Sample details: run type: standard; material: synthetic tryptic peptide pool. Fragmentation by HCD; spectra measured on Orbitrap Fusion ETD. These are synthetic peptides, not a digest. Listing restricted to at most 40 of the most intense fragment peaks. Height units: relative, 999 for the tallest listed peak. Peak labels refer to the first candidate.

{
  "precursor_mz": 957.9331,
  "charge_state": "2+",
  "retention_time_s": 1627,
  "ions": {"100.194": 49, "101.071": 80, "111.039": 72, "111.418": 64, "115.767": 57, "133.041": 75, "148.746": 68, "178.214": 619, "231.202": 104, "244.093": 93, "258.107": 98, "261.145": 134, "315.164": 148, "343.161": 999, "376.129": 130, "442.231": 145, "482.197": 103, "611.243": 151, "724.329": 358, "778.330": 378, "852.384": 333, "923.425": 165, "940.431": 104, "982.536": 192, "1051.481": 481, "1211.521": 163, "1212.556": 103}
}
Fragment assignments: {"261.145": "y2", "482.197": "b5", "611.243": "b6", "724.329": "b7", "852.384": "b8", "923.425": "b9", "1051.481": "b10", "1211.521": "b11", "778.330": "b14^2", "258.107": "QE internal", "376.129": "QC(+57.02)S internal", "442.231": "ELQA internal", "101.071": "imm Q", "133.041": "imm C(cam)"}
Proposed sequence: SGEAHELQAQC(+57.02)SQEVLE (secure)
Monoisotopic mass: 1913.8425 Da | Precursor mass error: +4.8 ppm | Matched intensity: 51% | Bond coverage: 9 of 16 | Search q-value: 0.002 | Precursor neutral mass: 1913.852 Da | Order not fixed by the main ion series: S1-H5, S12-E14, L16-E17